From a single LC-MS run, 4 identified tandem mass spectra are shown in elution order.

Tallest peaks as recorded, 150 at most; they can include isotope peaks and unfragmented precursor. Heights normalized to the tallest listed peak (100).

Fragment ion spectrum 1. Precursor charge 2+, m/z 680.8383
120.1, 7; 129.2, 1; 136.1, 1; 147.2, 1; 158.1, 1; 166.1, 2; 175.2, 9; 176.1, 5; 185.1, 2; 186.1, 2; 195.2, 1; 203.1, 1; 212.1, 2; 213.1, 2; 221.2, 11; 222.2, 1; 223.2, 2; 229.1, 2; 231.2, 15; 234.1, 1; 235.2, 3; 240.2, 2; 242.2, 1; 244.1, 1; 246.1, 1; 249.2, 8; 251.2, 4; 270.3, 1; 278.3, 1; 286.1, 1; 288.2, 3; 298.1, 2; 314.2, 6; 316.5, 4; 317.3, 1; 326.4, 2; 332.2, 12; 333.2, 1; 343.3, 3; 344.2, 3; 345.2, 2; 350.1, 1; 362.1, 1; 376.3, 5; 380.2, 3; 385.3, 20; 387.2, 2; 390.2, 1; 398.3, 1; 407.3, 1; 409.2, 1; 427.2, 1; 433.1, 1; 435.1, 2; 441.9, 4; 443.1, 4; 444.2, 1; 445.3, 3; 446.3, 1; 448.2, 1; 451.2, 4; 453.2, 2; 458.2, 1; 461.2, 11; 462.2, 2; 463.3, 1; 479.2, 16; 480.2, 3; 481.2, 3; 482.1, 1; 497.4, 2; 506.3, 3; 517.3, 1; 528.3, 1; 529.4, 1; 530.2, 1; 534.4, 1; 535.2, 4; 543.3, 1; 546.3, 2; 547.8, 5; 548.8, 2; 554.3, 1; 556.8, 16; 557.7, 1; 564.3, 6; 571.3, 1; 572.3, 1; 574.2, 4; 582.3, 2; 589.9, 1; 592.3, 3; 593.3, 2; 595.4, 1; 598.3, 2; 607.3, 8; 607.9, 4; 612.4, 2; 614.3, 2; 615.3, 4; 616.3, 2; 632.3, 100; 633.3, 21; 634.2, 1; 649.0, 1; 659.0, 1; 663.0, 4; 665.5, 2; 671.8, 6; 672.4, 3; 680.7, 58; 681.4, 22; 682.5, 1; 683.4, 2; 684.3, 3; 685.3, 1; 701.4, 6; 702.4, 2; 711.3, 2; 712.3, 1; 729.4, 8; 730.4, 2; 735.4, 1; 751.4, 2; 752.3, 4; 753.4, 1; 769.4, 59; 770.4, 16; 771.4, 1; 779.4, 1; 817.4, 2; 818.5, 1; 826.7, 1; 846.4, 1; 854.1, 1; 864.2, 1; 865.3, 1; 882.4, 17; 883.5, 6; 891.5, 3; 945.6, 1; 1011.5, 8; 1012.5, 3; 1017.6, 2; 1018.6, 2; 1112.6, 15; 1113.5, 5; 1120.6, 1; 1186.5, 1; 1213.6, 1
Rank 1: FTTEIHPSCVAR, probability 0.99
Chemical formula: C59H93N17O18S
From protein: Ephrin type-A receptor 2 (Epha2, Q03145)
Interpreted peaks: 175.2 is y(1); 535.2 is y(5); 632.3 is y(6); 769.4 is y(7); 385.3 is y(7)++; 882.4 is y(8); 1011.5 is y(9); 506.3 is y(9)++; 1112.6 is y(10); 556.8 is y(10)++; 607.3 is y(11)++; 249.2 is b(2); 479.2 is b(4); 592.3 is b(5); 729.4 is b(6); 229.1 is y(2)-NH3; 614.3 is y(6)-H2O; 615.3 is y(6)-NH3; 751.4 is y(7)-H2O; 752.3 is y(7)-NH3; 231.2 is b(2)-H2O; 332.2 is b(3)-H2O; 461.2 is b(4)-H2O; 574.2 is b(5)-H2O; 711.3 is b(6)-H2O; 221.2 is a(2); 451.2 is a(4); 564.3 is a(5); 701.4 is a(6); 480.2 is b(4) isotope; 616.3 is y(6)-NH3 isotope; 633.3 is y(6) isotope; 712.3 is b(6)-H2O isotope; 730.4 is b(6) isotope; 753.4 is y(7)-NH3 isotope; 770.4 is y(7) isotope; 883.5 is y(8) isotope; 1012.5 is y(9) isotope; 1113.5 is y(10) isotope

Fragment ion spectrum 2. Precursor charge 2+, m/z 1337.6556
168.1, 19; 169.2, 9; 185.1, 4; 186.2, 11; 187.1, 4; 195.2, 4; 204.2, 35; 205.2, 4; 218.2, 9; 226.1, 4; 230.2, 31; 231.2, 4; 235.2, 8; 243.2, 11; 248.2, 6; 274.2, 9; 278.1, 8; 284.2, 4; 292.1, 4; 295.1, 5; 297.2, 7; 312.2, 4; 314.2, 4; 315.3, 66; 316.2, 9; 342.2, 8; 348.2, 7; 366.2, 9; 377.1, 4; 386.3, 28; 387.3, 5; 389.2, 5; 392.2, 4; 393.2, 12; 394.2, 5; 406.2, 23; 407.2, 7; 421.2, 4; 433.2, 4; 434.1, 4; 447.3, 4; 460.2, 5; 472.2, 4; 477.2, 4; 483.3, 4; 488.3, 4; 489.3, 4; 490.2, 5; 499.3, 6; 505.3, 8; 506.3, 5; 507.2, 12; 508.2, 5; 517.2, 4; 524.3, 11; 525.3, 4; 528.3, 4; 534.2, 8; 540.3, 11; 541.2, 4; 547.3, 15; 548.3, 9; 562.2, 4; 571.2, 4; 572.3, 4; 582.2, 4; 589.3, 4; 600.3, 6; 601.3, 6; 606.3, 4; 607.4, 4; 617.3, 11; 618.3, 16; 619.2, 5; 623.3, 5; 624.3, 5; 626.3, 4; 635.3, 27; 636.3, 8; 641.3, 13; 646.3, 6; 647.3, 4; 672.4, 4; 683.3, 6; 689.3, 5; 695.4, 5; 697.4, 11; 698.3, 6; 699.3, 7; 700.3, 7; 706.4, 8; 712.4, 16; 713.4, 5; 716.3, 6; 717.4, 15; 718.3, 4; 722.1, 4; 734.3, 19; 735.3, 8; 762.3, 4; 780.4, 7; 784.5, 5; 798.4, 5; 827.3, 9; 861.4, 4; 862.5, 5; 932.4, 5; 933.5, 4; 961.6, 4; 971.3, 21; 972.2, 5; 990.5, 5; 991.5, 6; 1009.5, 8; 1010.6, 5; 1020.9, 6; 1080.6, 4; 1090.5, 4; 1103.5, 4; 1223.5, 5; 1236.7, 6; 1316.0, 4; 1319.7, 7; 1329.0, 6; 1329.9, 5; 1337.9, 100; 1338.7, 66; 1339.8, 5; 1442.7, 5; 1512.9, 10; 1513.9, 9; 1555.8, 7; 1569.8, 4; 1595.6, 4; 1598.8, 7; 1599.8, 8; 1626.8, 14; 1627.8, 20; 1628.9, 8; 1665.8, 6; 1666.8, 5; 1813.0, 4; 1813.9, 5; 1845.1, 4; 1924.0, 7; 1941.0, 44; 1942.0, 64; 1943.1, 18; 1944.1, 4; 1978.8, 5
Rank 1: TQYNQVPSEDFERAPQSPTLAPAK, probability 0.99
Chemical formula: C117H180N32O40
From protein: Coxsackievirus and adenovirus receptor homolog (Cxadr, P97792)
Interpreted peaks: 218.2 is y(2); 315.3 is y(3); 386.3 is y(4); 499.3 is y(5); 600.3 is y(6); 697.4 is y(7); 784.5 is y(8); 1009.5 is y(10); 1080.6 is y(11); 1236.7 is y(12); 1512.9 is y(14); 1627.8 is y(15); 1941.0 is y(18); 971.3 is y(18)++; 230.2 is b(2); 393.2 is b(3); 507.2 is b(4); 635.3 is b(5); 734.3 is b(6); 1665.8 is b(14); 297.2 is y(3)-H2O; 991.5 is y(10)-H2O; 489.3 is b(4)-H2O; 490.2 is b(4)-NH3; 617.3 is b(5)-H2O; 618.3 is b(5)-NH3; 716.3 is b(6)-H2O; 717.4 is b(6)-NH3; 607.4 is a(5); 706.4 is a(6); 387.3 is y(4) isotope; 508.2 is b(4) isotope; 619.2 is b(5)-NH3 isotope; 636.3 is b(5) isotope; 698.3 is y(7) isotope; 718.3 is b(6)-NH3 isotope; 735.3 is b(6) isotope; 1010.6 is y(10) isotope; 1513.9 is y(14) isotope; 1628.9 is y(15) isotope; 1666.8 is b(14) isotope; 1942.0 is y(18) isotope

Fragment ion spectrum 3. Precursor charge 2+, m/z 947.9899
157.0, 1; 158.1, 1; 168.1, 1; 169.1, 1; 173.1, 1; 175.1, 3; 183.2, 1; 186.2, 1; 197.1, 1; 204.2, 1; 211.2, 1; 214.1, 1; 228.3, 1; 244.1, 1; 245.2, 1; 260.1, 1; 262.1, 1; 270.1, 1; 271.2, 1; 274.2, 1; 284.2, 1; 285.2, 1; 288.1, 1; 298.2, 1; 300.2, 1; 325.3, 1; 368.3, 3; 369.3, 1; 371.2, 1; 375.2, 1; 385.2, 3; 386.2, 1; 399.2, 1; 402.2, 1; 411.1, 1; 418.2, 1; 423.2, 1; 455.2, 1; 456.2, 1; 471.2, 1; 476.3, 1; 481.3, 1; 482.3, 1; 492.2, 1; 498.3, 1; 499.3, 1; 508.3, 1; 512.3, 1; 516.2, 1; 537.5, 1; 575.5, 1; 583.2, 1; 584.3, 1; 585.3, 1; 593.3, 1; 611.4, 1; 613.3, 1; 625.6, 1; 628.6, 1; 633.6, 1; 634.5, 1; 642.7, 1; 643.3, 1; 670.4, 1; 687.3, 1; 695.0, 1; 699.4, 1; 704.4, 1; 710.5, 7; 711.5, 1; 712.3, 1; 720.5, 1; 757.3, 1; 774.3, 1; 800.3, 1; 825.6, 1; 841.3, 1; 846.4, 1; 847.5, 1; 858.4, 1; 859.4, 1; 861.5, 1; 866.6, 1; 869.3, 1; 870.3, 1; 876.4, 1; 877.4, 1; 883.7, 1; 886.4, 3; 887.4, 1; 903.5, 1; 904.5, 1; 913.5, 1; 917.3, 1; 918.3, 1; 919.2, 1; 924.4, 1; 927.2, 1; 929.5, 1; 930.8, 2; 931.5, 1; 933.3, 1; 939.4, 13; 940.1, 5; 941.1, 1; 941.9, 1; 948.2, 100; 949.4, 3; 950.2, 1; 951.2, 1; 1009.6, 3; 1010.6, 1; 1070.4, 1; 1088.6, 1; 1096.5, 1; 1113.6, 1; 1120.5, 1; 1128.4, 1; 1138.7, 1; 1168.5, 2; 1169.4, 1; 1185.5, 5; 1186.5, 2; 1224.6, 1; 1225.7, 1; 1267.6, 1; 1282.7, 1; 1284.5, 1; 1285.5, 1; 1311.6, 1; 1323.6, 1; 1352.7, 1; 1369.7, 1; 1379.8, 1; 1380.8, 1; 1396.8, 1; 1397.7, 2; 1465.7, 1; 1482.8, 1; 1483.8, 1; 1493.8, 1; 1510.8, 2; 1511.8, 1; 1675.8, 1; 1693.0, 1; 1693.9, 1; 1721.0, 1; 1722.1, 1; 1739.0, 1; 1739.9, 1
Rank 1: RGGNNNGSEPSDVIIPLR, probability 0.99
Chemical formula: C78H131N27O28
From protein: Ephrin-B2 (Efnb2, P52800)
Interpreted peaks: 175.1 is y(1); 288.1 is y(2); 498.3 is y(4); 611.4 is y(5); 710.5 is y(6); 825.6 is y(7); 1009.6 is y(9); 1138.7 is y(10); 1282.7 is y(12); 1396.8 is y(13); 214.1 is b(2); 613.3 is b(6); 670.4 is b(7); 757.3 is b(8); 886.4 is b(9); 1070.4 is b(11); 1185.5 is b(12); 1284.5 is b(13); 1397.7 is b(14); 197.1 is b(2)-NH3; 869.3 is b(9)-NH3; 1168.5 is b(12)-NH3; 1267.6 is b(13)-NH3; 186.2 is a(2); 858.4 is a(9); 1369.7 is a(14); 1482.8 is a(15); 939.4 is precursor-H2O++; 711.5 is y(6) isotope; 870.3 is b(9)-NH3 isotope; 887.4 is b(9) isotope; 1010.6 is y(9) isotope; 1169.4 is b(12)-NH3 isotope; 1186.5 is b(12) isotope; 1285.5 is b(13) isotope

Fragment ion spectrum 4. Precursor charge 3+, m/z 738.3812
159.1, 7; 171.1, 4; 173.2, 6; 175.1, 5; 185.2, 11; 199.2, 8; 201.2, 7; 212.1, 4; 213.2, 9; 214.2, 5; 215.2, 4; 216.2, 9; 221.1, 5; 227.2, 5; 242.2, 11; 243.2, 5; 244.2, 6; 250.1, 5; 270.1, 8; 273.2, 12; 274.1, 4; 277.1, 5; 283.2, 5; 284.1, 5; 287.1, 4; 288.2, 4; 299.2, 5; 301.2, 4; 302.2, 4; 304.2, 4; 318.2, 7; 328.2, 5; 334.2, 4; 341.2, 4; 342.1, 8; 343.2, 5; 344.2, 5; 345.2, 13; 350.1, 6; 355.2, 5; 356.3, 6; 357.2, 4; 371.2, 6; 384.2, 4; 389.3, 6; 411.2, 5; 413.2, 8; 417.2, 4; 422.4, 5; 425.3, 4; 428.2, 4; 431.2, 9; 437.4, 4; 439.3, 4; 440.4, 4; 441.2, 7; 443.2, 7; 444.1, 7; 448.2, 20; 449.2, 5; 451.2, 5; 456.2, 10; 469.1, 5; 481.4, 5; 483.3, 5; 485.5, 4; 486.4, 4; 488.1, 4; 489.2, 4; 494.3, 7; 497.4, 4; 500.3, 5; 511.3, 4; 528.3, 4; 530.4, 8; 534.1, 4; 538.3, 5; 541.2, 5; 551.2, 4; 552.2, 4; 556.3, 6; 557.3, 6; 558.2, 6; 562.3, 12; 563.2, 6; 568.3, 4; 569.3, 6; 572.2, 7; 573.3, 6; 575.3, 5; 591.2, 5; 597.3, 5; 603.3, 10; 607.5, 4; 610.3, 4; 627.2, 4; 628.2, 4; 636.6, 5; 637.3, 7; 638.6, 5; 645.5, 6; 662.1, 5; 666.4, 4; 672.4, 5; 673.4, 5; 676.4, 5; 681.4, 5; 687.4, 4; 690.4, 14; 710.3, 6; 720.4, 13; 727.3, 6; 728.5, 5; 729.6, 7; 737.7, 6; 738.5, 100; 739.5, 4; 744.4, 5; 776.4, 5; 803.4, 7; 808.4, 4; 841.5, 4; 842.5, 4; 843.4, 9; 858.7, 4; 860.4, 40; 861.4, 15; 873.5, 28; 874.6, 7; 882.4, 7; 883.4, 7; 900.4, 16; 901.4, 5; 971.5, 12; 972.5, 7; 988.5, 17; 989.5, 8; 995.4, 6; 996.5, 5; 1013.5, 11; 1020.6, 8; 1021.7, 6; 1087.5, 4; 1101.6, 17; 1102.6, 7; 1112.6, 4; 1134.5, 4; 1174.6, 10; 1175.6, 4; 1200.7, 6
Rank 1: TNELGDGGVGLVLQGLQNPTCK, probability 0.99
Chemical formula: C93H157N27O33S
From protein: Ribonuclease inhibitor (Rnh1, Q91VI7)
Interpreted peaks: 250.1 is y(2); 448.2 is y(4); 562.3 is y(5); 690.4 is y(6); 803.4 is y(7); 860.4 is y(8); 988.5 is y(9); 1101.6 is y(10); 1200.7 is y(11); 216.2 is b(2); 345.2 is b(3); 687.4 is b(7); 744.4 is b(8); 843.4 is b(9); 900.4 is b(10); 1013.5 is b(11); 1112.6 is b(12); 328.2 is b(3)-NH3; 441.2 is b(4)-NH3; 727.3 is b(8)-NH3; 882.4 is b(10)-H2O; 431.2 is y(4)-NH3 or y(8)++; 449.2 is y(4) isotope; 563.2 is y(5) isotope; 861.4 is y(8) isotope; 901.4 is b(10) isotope; 989.5 is y(9) isotope; 1102.6 is y(10) isotope

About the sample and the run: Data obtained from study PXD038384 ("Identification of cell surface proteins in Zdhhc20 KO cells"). Origin (species): Mus musculus. Cell surface proteins biotinylated with Sulfo-NHS-SS-biotin and enriched, then digested; about 1 µg loaded on Evotips and separated on an Evosep One (15 cm column, 44 min) coupled to an Orbitrap Fusion Lumos, positive mode, with ion trap CID MS2. Sample conditions: material: pancreatic cancer cells; genotype: wild type (parental); extract: cell surface biotinylation enrichment. The peptides result from digestion with trypsin. MS instrument: Orbitrap Fusion Lumos | fragmentation: HCD. The fragment scans are low resolution (about ±0.5 m/z).